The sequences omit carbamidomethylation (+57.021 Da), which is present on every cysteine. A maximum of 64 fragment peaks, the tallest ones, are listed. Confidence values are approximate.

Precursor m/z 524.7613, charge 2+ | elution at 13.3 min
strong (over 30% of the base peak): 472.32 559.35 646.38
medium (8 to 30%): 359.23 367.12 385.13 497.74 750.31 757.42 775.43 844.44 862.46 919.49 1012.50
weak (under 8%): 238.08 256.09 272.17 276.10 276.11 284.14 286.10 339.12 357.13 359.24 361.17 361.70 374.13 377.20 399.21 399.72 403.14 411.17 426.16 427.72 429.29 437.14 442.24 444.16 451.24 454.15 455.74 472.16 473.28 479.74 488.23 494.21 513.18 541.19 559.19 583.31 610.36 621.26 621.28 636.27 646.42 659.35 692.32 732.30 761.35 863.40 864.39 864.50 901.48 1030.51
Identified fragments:
| m/z | ion |
|---|---|
| 359.24 | y3+ +ALR |
| 472.32 | y4+ +L |
| 559.35 | y5+ +S |
| 646.38 | y6+ +S |
| 775.43 | y7+ +E |
| 862.46 | y8+ +S |
| 919.49 | y9+ +G |
| 403.14 | b4+ |
| 761.35 | b8+ |
| 757.42 | y7-H2O+ |
| 844.44 | y8-H2O+ |
| 901.48 | y9-H2O+ |
| 451.24 | y9-H2O++ |
| 256.09 | b3-H2O+ |
| 385.13 | b4-H2O+ |
| 472.16 | b5-H2O+ |
| 559.19 | b6-H2O+ |
Proposed sequence: EGSESSLALR
Estimated confidence: 0.99
Lower-ranked matches: none close
Calculated monoisotopic mass: 1047.5197 Da
Error: -11.1 ppm
Bond coverage: 8 of 9
Protein: Scavenger receptor cysteine-rich domain-containing protein DMBT1 (DMBT1, Q9UGM3)
Position in protein: 226-235
Protein's organism: Homo sapiens
Observed mass: 1047.508 Da
Peptide ends: one end was not made by the enzyme

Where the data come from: Enzyme used for proteolysis: trypsin.